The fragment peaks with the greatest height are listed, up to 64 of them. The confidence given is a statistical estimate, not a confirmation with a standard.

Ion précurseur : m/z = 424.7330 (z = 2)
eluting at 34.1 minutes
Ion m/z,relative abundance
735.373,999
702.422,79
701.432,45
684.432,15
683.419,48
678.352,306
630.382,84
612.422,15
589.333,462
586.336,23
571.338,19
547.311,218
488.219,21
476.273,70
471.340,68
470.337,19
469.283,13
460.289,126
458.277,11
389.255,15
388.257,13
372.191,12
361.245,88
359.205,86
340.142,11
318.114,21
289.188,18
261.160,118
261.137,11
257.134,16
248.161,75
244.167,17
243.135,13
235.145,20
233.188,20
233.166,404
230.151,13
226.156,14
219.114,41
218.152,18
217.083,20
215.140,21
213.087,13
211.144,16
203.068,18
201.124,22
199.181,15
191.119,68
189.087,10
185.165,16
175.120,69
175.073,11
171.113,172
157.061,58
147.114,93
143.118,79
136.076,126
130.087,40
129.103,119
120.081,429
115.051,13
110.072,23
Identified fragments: [(147.114, "y1"), (248.161, "y2"), (361.245, "y3"), (476.273, "y4"), (547.311, "y5"), (678.352, "y6"), (735.373, "y7"), (171.113, "b2"), (488.219, "b5"), (129.103, "y1-H2O"), (130.087, "y1-NH3"), (230.151, "y2-H2O"), (143.118, "a2"), (215.140, "internal LT"), (318.114, "internal MAD")]
Candidate sequences:
1. IGMADLTK (firm, 99%)
Chemical formula: C36H65N9O12S
Theoretical neutral mass: 847.4473 Da
Share of listed intensity explained: 45%
Precursor neutral mass: 847.451 Da
Order taken from the database: none

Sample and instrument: This one is from Homo sapiens. Acquired with HCD fragmentation.